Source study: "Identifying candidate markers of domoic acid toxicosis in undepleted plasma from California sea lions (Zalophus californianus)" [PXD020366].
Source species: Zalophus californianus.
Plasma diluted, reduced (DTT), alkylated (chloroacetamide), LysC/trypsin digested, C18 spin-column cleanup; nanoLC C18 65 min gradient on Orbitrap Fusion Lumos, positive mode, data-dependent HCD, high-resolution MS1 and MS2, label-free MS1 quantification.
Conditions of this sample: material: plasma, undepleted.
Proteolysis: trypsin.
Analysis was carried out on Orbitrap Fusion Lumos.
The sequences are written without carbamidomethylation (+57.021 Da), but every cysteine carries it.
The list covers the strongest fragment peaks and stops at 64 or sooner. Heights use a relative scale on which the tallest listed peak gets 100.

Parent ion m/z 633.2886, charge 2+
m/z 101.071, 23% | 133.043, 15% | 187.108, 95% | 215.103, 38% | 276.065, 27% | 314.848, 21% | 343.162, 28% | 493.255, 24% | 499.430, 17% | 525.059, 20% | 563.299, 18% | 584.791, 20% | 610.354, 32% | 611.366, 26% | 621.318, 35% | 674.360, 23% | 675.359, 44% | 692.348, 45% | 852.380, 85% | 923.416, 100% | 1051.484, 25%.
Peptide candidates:
* DVQACAQNGFR: almost certain
Mods: only the fixed ones; Chemical formula: C51H80N18O18S; Calculated mass: 1264.5619 Da; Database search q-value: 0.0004; Protein's organism: Zalophus californianus; Precursor neutral mass: 1264.563 Da
Fragment matches:
* 101.071 = immonium Q
* 133.043 = immonium C(cam)
* 187.108 = a(2)
* 215.103 = b(2)
* 343.162 = b(3)
* 493.255 = y(4)
* 621.318 = y(5)
* 692.348 = y(6)
* 852.380 = y(7)
* 923.416 = y(8)
* 1051.484 = y(9)